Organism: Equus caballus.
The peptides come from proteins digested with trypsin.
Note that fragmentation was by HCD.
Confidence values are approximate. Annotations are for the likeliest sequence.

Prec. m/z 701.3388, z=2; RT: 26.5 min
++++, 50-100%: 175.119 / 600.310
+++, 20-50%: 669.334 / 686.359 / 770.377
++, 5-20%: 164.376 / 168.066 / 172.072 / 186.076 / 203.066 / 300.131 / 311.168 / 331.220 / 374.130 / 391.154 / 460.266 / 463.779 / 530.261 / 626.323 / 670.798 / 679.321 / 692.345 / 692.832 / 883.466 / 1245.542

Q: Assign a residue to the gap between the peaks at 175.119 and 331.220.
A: The difference is 156.101, which corresponds to arginine (R), residue mass 156.101.

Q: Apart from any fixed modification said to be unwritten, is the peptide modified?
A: No modifications to list.

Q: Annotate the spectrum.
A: 175.119 y1 +R, 331.220 y2 +R, 460.266 y3 +E, 686.359 y5 +PE, 600.310 y10(2+), 203.066 b2 +SD, 374.130 b4 +GN, 669.334 y5-NH3, 770.377 y6-NH3, 883.466 y7-NH3, 692.832 precursor-NH3(2+), 172.072 GN internal, 300.131 GNQ internal

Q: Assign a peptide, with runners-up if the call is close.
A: SDGNQLTPEERR [99%]